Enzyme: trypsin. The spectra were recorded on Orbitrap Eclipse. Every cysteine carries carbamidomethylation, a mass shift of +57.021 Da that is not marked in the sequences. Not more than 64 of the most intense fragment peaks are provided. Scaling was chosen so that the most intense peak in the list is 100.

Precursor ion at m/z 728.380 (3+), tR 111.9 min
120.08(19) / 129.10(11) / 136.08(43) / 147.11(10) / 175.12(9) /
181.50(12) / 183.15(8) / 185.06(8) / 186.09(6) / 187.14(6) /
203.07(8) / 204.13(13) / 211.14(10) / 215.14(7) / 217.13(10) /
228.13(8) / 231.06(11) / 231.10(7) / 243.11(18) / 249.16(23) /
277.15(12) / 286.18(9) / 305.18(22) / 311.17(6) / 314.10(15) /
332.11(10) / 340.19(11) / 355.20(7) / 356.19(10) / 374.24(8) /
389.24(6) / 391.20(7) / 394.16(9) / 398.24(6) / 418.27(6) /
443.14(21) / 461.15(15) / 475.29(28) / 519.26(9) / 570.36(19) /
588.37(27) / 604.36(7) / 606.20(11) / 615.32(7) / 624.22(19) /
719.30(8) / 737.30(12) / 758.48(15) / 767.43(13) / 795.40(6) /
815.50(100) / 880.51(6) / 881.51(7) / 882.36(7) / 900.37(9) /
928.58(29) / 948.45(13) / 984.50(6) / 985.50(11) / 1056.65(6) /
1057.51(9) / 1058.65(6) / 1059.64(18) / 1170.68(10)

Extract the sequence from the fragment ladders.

Charge 3+ and m/z 728.380 put the neutral mass of the precursor at 2182.118 Da.

With water plus a proton (19.018) as the starting point, the y ladder from the C-terminus reads:
y1 147.11: +128.09 = K
y2 204.13: +57.02 = G
y3 305.18: +101.05 = T
y4 418.27: +113.09 = L/I
y5 475.29: +57.02 = G
y6 588.37: +113.08 = L/I
y8 758.48: +170.11 = a gap that could be A + V, or G + L/I
y9 815.50: +57.02 = G
y10 928.58: +113.08 = L/I
y11 1056.65: +128.07 = Q
y12 1170.68: +114.03 = N
Subtract the last y ion from the whole peptide (MH+): 1012.45 = residues left unassigned

b series read N-terminus first; origin at a proton (1.007):
b2 231.06: +230.05 = perhaps D + D
b3 332.11: +101.05 = T
b4 461.15: +129.04 = E
b5 624.22: +163.07 = Y
b6 737.30: +113.08 = L/I
b7 900.37: +163.07 = Y

Between the cleavages of b 900.37 and y 1170.68, by the precursor mass: 113.08 = L/I

Putting the steps together: [230.05]TEYLYLNQLG[170.11]LGLTGK. This is not a full sequence. Mass does not tell L from I, so L stands for either.

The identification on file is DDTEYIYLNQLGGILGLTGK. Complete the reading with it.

The gap of 230.05 is DD, calculated 230.054.
The gap of 170.11 is GI, calculated 170.106.
Its calculated mass is 2182.116 Da, and the precursor gives 2182.118.

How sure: firm
Matched peaks:
129.10: y1-18
136.08: imm. Y
147.11: y1
187.14: internal LT-28
203.07: a2
204.13: y2
215.14: internal LT
228.13: internal LN
231.06: b2
231.10: internal TE
243.11: internal NQ
249.16: internal YI-28
277.15: internal YI
286.18: y6-17(2+)
305.18: y3
314.10: b3-18
332.11: b3
356.19: internal LNQ
391.20: internal YLN
394.16: internal TEY
418.27: y4
443.14: b4-18
461.15: b4
475.29: y5
519.26: internal YLNQ
570.36: y6-18
588.37: y6
606.20: b5-18
624.22: b5
719.30: b6-18
737.30: b6
758.48: y8
815.50: y9
882.36: b7-18
900.37: b7
928.58: y10
1056.65: y11
1170.68: y12